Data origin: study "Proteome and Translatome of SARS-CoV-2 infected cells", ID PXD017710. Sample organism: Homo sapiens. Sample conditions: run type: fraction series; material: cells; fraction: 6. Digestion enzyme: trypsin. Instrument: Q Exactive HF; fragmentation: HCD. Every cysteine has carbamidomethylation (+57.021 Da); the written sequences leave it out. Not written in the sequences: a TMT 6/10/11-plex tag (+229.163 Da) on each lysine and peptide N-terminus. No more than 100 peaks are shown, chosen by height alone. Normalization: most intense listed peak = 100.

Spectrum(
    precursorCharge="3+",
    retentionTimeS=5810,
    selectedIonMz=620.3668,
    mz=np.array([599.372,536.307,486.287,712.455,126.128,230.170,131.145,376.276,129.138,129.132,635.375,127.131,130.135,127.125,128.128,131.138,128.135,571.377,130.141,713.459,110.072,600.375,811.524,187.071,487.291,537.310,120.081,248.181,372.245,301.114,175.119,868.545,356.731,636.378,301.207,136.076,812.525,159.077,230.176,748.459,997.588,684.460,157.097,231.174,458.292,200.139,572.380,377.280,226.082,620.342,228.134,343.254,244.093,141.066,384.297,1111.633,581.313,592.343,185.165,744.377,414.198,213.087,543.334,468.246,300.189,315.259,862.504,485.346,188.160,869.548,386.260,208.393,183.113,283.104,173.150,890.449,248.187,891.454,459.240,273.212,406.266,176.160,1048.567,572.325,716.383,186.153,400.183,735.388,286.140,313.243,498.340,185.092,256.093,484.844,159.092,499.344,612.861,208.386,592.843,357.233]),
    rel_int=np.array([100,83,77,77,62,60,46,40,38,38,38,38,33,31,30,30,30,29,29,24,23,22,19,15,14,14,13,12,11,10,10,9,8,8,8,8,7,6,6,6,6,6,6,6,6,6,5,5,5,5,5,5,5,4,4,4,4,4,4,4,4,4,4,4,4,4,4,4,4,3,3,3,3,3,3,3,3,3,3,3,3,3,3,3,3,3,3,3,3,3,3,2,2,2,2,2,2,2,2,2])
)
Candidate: AANILVGENLVCK [99%]
Theoretical neutral mass: 1858.0752 Da | Precursor mass error: +1.8 ppm | Intensity explained: 85% | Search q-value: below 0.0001 | Neutral mass: 1858.079 Da | Order not shown by the fragments: none
Peak annotations: 599.372: b4 | 536.307: y2 | 486.287: b3 | 712.455: b5 | 126.128: reporter ion | 230.170: tag ion | 131.145: reporter ion | 376.276: y1 | 129.138: reporter ion | 129.132: reporter ion | 635.375: y3 | 127.131: reporter ion | 130.135: reporter ion | 127.125: reporter ion | 128.128: reporter ion | 131.138: reporter ion | 128.135: reporter ion | 571.377: a4 | 130.141: reporter ion | 713.459: b5 iso1 | 600.375: b4 iso1 | 811.524: b6 | 187.071: internal GE | 487.291: b3 iso1 | 537.310: y2 iso1 | 372.245: b2 | 301.114: internal GEN | 868.545: b7 | 636.378: y3 iso1 | 301.207: b1 | 812.525: b6 iso1 | 159.077: internal GE-CO | 748.459: y4 | 997.588: b8 | 684.460: a5 | 157.097: internal VG | 231.174: tag ion iso1 | 458.292: a3 | 200.139: internal NI-CO | 572.380: a4 iso1 | 377.280: y1 iso1 | 226.082: internal EN-H2O | 228.134: internal NI | 244.093: internal EN | 1111.633: b9 | 414.198: internal GENL | 862.504: y5 | 869.548: b7 iso1 | 283.104: internal GEN-H2O | 273.212: a1 | 1048.567: y7 | 400.183: internal VGEN | 286.140: internal VGE